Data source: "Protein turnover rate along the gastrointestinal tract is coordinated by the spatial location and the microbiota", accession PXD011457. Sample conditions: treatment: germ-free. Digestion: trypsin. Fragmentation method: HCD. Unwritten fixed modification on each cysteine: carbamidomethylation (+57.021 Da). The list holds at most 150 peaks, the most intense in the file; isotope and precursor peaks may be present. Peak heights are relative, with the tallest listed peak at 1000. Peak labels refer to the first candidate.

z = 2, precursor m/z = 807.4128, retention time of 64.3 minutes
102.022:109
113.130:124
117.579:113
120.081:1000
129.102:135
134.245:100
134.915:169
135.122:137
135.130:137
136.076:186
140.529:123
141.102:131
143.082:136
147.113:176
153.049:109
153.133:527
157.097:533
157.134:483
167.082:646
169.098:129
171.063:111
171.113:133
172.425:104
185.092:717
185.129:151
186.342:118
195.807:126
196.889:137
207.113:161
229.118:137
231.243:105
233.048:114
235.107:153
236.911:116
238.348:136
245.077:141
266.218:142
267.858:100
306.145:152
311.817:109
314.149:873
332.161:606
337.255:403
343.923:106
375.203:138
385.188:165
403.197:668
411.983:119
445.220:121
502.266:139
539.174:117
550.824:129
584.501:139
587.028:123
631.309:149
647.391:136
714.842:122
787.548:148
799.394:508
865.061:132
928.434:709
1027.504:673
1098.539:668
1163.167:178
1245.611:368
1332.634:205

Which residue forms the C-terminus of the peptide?
K = lysine.

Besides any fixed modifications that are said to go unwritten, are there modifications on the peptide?
Yes (a heavy SILAC label on K15).

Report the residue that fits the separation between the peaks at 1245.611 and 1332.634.
The gap is 87.023, which matches serine (S), residue mass 87.032.

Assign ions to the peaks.
y1 153.133, y2 266.218, y3 337.255, y7 799.394, y8 928.434, y9 1027.504, y10 1098.539, y11 1245.611, y12 1332.634, b2 185.129, y1-H2O 135.122, a2 157.134, internal SFA 306.145, internal PSF-H2O 314.149, internal PSF 332.161, internal APSF 403.197, internal PSFAV 502.266, internal PSFAVE 631.309, immonium F 120.081

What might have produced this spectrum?
IAPSFAVESMEDALK(+6), high, 99%

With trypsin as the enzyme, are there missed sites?
It has none.

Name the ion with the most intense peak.
The ion immonium F accounts for m/z 120.081: the immonium ion of phenylalanine.

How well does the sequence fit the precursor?
The m/z should be 807.4130 in theory, so the error is -0.2 ppm.